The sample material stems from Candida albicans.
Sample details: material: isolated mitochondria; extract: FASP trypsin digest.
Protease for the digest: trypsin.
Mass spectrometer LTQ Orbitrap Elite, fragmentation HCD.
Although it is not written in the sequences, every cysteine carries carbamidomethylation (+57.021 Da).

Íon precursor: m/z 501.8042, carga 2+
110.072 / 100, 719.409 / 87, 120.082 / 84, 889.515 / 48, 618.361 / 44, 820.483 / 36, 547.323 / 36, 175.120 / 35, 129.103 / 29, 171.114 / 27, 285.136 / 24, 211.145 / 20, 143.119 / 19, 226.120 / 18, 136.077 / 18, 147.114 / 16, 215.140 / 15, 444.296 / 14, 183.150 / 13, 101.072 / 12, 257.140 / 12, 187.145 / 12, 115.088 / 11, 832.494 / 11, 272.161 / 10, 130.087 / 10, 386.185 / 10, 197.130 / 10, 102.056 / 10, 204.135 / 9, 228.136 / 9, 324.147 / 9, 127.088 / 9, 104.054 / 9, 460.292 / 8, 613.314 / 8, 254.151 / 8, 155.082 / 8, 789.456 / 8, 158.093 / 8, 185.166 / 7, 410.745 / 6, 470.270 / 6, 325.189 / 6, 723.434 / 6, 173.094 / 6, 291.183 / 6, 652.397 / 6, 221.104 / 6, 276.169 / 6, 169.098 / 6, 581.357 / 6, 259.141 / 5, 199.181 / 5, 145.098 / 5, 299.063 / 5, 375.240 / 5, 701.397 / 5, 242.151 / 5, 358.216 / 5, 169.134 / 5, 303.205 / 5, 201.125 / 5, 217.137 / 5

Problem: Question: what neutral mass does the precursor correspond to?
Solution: Computed: 1001.594 Da. Method: (m/z − 1.00728) × 2.

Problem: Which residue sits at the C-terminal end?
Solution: R, arginine.

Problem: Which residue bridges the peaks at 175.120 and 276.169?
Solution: gap=101.049; residue=threonine (T); residue mass=101.048

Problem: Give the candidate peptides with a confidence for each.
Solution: IGITASALTR
Chance of being right: 99%
Also possible: none in contention

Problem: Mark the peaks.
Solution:
| m/z | ion |
|---|---|
| 143.12 | a2 |
| 158.09 | y1-NH3 |
| 171.11 | b2 |
| 175.12 | y1 |
| 254.15 | internal GIT-H2O |
| 259.14 | y2-NH3 |
| 272.16 | internal GIT |
| 276.17 | y2 |
| 460.29 | y4 |
| 547.32 | y5 |
| 618.36 | y6 |
| 701.40 | y7-H2O |
| 719.41 | y7 |
| 832.49 | y8 |
| 889.52 | y9 |
Likely co-fragmented peptide: HFTINFGPQHPAAHGVLR, 4+, precursor 500.52. Ions: b2 285.14, b3 386.19, y4 444.30, y5 581.36, b5 613.31, y6 652.40, y7 723.43, y8 820.48